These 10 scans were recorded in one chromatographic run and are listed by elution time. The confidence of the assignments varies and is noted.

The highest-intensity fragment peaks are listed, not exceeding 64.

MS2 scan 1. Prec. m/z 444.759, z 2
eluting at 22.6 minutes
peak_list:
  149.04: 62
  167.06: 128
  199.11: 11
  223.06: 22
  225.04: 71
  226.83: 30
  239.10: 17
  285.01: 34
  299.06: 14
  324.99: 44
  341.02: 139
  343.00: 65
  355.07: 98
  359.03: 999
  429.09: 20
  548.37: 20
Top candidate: none found

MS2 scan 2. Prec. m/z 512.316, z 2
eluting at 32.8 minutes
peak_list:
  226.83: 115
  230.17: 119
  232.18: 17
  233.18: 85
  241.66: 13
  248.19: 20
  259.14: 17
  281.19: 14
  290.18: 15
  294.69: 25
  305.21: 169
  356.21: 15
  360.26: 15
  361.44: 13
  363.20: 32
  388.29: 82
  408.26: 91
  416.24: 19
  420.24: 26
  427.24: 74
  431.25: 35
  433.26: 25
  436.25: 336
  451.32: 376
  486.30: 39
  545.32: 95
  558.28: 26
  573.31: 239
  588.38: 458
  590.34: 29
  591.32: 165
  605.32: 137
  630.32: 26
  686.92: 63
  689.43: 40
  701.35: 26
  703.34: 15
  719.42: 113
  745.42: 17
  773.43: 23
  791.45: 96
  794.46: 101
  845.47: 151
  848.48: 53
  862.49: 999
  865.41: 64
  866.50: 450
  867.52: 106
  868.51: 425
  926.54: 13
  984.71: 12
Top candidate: none found

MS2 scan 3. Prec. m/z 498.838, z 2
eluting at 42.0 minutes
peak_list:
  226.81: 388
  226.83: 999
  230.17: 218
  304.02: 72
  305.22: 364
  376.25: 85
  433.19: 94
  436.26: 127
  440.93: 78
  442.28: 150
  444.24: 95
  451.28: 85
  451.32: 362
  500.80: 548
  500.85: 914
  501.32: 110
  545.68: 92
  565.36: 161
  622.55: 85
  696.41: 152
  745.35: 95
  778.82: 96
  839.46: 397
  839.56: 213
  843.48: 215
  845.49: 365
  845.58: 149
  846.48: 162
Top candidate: unknown

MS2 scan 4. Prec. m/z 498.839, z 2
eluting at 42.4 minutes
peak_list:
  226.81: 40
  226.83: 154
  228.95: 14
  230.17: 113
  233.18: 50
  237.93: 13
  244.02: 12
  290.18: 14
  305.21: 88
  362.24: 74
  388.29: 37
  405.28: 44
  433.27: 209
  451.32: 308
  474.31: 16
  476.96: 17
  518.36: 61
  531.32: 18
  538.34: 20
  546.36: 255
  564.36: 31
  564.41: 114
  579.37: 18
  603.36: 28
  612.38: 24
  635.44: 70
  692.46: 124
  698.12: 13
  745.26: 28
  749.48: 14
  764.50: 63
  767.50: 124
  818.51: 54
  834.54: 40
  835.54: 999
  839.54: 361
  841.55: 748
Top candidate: unassigned

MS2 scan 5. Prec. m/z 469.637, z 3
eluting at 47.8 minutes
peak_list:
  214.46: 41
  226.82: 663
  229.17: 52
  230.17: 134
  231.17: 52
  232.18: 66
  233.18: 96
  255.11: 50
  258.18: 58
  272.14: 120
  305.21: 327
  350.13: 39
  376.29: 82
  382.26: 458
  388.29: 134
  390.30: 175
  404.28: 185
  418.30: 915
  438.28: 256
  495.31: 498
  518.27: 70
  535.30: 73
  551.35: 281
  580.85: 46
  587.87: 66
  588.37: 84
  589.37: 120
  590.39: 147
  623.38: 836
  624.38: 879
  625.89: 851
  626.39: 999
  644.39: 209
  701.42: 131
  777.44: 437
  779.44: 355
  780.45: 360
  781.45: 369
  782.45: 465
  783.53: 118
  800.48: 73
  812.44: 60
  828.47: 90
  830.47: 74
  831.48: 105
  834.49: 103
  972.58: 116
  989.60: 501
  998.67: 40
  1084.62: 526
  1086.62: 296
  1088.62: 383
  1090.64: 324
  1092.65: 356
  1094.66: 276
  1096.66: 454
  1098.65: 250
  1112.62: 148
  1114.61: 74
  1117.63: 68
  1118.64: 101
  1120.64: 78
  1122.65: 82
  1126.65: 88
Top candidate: [TMTpro]-LPEGVK[TMTpro]R (prob. 0.50)
Matched peaks:
* 418.30 = b1
* 989.60 = y6
* 495.31 = y6^2+
* 382.26 = y4^2+
* 305.21 = intact tag
* 644.39 = b3
* 390.30 = a1
* 590.39 = y2-NH3
* 701.42 = b4
* 972.58 = y6-NH3
* 800.48 = b5

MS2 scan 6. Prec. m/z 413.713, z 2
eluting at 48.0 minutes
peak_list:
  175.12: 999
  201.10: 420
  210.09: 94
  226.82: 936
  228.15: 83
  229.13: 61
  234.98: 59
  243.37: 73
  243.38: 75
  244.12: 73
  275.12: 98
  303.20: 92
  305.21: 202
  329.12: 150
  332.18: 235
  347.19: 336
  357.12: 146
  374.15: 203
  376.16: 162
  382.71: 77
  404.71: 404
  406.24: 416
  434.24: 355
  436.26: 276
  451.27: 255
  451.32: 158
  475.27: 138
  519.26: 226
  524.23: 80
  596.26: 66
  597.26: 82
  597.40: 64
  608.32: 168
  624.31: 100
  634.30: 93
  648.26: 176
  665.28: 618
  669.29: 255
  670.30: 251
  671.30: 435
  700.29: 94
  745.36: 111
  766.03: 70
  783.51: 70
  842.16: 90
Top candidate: unassigned

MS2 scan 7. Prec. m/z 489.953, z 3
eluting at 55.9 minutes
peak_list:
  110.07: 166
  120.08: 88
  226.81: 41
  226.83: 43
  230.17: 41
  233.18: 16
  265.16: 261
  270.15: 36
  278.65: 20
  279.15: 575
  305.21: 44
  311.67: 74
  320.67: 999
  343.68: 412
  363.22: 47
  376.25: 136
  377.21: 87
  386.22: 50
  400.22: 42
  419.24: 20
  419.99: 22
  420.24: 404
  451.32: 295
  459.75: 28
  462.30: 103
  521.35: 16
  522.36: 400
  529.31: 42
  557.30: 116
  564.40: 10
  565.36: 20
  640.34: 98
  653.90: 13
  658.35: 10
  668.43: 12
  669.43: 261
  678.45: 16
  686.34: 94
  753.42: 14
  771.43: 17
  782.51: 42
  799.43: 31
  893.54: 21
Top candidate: [TMTpro]-FSM[Oxidation]IFAK[TMTpro] (prob. 0.50)
Matched peaks:
* 522.36 = y2
* 451.32 = y1
* 669.43 = y3
* 120.08 = F immonium
* 305.21 = intact tag
* 782.51 = y4
* 658.35 = a3

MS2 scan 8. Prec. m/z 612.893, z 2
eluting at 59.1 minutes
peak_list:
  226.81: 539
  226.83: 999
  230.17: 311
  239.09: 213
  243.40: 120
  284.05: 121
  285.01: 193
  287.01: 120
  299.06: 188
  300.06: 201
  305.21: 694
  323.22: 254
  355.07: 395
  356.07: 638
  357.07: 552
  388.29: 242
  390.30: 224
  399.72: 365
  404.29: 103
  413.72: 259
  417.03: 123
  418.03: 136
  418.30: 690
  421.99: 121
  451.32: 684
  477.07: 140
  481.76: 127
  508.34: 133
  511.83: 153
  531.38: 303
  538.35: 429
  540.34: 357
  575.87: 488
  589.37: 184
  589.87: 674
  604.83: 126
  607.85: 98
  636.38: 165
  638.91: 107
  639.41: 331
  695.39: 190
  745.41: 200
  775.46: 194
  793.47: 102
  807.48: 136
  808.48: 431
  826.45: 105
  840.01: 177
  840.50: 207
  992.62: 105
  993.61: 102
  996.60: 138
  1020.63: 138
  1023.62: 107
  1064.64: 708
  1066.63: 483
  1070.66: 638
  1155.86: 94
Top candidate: no peptide assigned

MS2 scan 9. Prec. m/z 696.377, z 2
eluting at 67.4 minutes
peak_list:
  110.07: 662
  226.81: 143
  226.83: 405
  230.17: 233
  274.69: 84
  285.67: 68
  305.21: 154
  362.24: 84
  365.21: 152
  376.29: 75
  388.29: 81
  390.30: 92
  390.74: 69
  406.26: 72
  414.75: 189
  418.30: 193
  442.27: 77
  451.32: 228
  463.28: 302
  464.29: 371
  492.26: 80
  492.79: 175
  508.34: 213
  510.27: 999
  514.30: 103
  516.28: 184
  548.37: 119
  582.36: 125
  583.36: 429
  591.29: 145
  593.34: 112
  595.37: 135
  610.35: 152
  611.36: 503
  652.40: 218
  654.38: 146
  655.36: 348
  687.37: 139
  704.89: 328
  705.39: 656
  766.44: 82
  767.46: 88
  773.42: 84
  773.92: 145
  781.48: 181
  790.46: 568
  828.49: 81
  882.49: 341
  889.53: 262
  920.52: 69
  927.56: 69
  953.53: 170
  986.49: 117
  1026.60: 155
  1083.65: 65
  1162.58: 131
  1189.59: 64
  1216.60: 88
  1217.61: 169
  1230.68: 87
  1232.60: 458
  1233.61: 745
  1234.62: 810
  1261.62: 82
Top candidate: [TMTpro]-TTFLDAYTR (prob. 0.65)
Matched peaks:
* 510.27 = y4
* 882.49 = b5
* 953.53 = b6
* 305.21 = intact tag
* 654.38 = b3
* 687.37 = parent-H2O^2+
* 986.49 = y8
* 767.46 = b4
* 492.26 = y4-H2O
* 406.26 = b1

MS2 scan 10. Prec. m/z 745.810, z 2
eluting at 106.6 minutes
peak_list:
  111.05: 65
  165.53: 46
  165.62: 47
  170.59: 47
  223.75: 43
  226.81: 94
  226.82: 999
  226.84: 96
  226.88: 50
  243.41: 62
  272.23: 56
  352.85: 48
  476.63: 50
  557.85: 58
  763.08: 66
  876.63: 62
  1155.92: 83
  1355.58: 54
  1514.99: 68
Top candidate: no confident match

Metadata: Sample: Bdellovibrio bacteriovorus HD100. The sample: strain: HD100 and K-12 MG1655; material: cell pellet; genotype: wild type; medium: Ca/HEPES buffer. Proteins were subjected to digestion with trypsin. Spectrometer: Orbitrap Fusion Lumos.